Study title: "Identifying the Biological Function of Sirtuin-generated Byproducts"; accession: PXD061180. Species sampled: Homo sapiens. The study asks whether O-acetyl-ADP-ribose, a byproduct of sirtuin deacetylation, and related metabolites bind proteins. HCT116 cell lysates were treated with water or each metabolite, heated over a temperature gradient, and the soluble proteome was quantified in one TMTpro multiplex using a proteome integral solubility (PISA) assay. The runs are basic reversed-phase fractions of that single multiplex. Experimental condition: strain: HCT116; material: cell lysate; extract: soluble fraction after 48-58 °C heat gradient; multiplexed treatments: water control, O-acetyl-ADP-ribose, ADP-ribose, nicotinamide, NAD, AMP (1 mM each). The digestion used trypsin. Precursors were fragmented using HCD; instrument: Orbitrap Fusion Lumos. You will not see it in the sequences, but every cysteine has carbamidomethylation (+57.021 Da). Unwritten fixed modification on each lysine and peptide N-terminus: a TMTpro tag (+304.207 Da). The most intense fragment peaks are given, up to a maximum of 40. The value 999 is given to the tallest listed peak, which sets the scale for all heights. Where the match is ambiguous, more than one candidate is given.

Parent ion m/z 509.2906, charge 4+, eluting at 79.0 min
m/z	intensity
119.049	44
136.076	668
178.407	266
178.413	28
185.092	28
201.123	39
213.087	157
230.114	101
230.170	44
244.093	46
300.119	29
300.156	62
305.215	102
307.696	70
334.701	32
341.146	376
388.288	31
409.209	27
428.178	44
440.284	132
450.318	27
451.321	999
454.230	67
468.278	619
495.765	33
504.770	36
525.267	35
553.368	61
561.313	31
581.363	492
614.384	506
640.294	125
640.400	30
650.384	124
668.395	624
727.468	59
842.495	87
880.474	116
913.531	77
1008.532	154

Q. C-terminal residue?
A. Lysine (K)

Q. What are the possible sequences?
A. YISPDQLADLYK
Conf.: 99%
Next best: none in contention

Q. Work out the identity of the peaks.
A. 136.076 (imm Y), 185.092 (int. SP), 201.123 (int. IS), 213.087 (int. PD), 244.093 (int. DQ), 300.119 (int. SPD), 300.156 (int. LAD), 305.215 (tag ion), 307.696 (y(2)++), 341.146 (int. PDQ), 428.178 (int. SPDQ), 440.284 (a(1)), 451.321 (y(1)), 454.230 (int. PDQL), 468.278 (b(1)), 525.267 (int. PDQLA), 553.368 (a(2)), 581.363 (b(2)), 614.384 (y(2)), 640.294 (int. PDQLAD), 640.400 (a(3)), 650.384 (b(3)-H2O), 668.395 (b(3)), 727.468 (y(3)), 842.495 (y(4)), 880.474 (b(5)), 913.531 (y(5)), 1008.532 (b(6))

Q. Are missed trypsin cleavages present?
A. No.

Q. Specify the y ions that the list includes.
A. y1, y2, y3, y4 and y5.